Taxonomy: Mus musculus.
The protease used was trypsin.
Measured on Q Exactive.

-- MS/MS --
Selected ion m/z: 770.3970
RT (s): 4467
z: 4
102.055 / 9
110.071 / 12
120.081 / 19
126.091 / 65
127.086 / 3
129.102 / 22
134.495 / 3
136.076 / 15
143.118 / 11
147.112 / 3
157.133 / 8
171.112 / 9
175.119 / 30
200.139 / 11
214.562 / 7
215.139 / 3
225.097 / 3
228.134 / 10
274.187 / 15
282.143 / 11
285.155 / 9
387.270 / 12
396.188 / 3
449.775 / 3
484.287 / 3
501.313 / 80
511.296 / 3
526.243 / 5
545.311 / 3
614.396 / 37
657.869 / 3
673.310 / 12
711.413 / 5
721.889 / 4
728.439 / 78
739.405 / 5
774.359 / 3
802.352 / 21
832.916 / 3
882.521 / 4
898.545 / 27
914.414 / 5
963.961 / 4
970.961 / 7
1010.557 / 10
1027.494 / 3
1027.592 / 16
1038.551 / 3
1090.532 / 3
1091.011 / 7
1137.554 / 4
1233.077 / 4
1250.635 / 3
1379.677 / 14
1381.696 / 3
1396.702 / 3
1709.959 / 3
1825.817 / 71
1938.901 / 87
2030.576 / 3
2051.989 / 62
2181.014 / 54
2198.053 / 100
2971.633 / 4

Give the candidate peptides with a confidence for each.
VAMSHFEPSEYIRYDLLEK(ac)NINIVR, probability 0.99

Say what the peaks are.
175.119 -> y1 | 274.187 -> y2 | 387.270 -> y3 | 501.313 -> y4 | 614.396 -> y5 | 728.439 -> y6 | 898.545 -> y7 | 449.775 -> y7++ | 1027.592 -> y8 | 171.112 -> b2 | 526.243 -> b5 | 673.310 -> b6 | 802.352 -> b7 | 1825.817 -> b15 | 1938.901 -> b16 | 2051.989 -> b17 | 2181.014 -> b18 | 1091.011 -> b18++ | 484.287 -> y4-NH3 | 711.413 -> y6-NH3 | 1010.557 -> y8-NH3 | 1038.551 -> y16-NH3++ | 143.118 -> a2 | 774.359 -> a7 | 200.139 -> NI-CO internal | 225.097 -> SH internal | 228.134 -> NI internal | 285.155 -> K(ac)N internal | 102.055 -> imm E | 110.071 -> imm H | 120.081 -> imm F | 126.091 -> imm K(ac)-NH3 | 136.076 -> imm Y

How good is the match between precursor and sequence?
Theory gives m/z 770.3984; the error is then -1.8 ppm.

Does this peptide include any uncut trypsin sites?
The sequence shows 1: after R13.

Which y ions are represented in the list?
y1, y2, y3, y4, y5, y6, y7 and y8.

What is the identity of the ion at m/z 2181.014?
You are looking at b18 at m/z 2181.014, which corresponds to the first 18 residues (VAMSHFEPSEYIRYDLLE), charge 1+.